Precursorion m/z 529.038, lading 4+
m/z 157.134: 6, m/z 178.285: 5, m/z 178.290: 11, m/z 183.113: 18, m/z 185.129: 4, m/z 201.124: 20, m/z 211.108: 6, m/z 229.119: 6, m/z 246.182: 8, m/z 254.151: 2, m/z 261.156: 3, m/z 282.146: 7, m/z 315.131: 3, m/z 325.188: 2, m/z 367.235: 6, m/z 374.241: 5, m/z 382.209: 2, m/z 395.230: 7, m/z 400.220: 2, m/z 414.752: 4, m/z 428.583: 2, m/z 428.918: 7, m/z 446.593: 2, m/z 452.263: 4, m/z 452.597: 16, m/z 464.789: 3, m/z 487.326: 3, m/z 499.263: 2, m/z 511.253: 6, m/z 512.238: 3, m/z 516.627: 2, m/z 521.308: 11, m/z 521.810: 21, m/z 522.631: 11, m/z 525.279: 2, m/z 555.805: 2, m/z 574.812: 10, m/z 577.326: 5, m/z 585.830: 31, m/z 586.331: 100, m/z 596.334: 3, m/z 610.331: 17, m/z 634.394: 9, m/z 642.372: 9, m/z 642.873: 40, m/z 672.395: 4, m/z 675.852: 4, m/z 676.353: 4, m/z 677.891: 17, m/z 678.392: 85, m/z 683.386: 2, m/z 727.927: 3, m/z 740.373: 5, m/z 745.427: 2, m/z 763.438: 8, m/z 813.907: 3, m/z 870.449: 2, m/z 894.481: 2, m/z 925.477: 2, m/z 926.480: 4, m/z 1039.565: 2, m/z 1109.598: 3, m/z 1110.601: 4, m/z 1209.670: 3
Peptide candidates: {"KIIHPMGE[Methyl]IDAMEFLINK": 0.25, "KIIHPMGEID[Methyl]AMEFLINK": 0.10}
The peaks do not settle the modification site.
Precursor neutral mass: 2112.123 Da
Labelled peaks (best match):
m/z 157.134: 6 <unassigned>, m/z 178.285: 5 <unassigned>, m/z 178.290: 11 <unassigned>, m/z 183.113: 18 <unassigned>, m/z 185.129: 4 <unassigned>, m/z 201.124: 20 <unassigned>, m/z 211.108: 6 <unassigned>, m/z 229.119: 6 <unassigned>, m/z 246.182: 8 <unassigned>, m/z 254.151: 2 <unassigned>, m/z 261.156: 3 <y2>, m/z 282.146: 7 <unassigned>, m/z 315.131: 3 <unassigned>, m/z 325.188: 2 <unassigned>, m/z 367.235: 6 <unassigned>, m/z 374.241: 5 <y3>, m/z 382.209: 2 <unassigned>, m/z 395.230: 7 <unassigned>, m/z 400.220: 2 <unassigned>, m/z 414.752: 4 <unassigned>, m/z 428.583: 2 <unassigned>, m/z 428.918: 7 <unassigned>, m/z 446.593: 2 <unassigned>, m/z 452.263: 4 <unassigned>, m/z 452.597: 16 <unassigned>, m/z 464.789: 3 <unassigned>, m/z 487.326: 3 <y4>, m/z 499.263: 2 <unassigned>, m/z 511.253: 6 <unassigned>, m/z 512.238: 3 <unassigned>, m/z 516.627: 2 <unassigned>, m/z 521.308: 11 <unassigned>, m/z 521.810: 21 <unassigned>, m/z 522.631: 11 <unassigned>, m/z 525.279: 2 <unassigned>, m/z 555.805: 2 <unassigned>, m/z 574.812: 10 <b10++>, m/z 577.326: 5 <unassigned>, m/z 585.830: 31 <unassigned>, m/z 586.331: 100 <unassigned>, m/z 596.334: 3 <unassigned>, m/z 610.331: 17 <b11++>, m/z 634.394: 9 <y5>, m/z 642.372: 9 <unassigned>, m/z 642.873: 40 <unassigned>, m/z 672.395: 4 <unassigned>, m/z 675.852: 4 <b12++>, m/z 676.353: 4 <b12++ 13C>, m/z 677.891: 17 <unassigned>, m/z 678.392: 85 <unassigned>, m/z 683.386: 2 <unassigned>, m/z 727.927: 3 <unassigned>, m/z 740.373: 5 <b13++>, m/z 745.427: 2 <y6-H2O>, m/z 763.438: 8 <y6>, m/z 813.907: 3 <b14++>, m/z 870.449: 2 <b15++>, m/z 894.481: 2 <y7>, m/z 925.477: 2 <unassigned>, m/z 926.480: 4 <unassigned>, m/z 1039.565: 2 <unassigned>, m/z 1109.598: 3 <unassigned>, m/z 1110.601: 4 <unassigned>, m/z 1209.670: 3 <unassigned>

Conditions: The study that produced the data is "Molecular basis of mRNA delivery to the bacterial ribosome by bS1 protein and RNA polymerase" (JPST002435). The sample derives from Escherichia coli. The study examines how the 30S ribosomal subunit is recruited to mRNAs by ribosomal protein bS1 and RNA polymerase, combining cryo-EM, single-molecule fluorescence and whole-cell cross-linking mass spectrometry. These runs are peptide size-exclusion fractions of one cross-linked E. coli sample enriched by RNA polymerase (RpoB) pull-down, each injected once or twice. Conditions of this sample: fraction: peptide SEC fraction 7. Digestion enzyme: trypsin. The peptide ions were fragmented by HCD; the mass spectrometer was Orbitrap Fusion Lumos.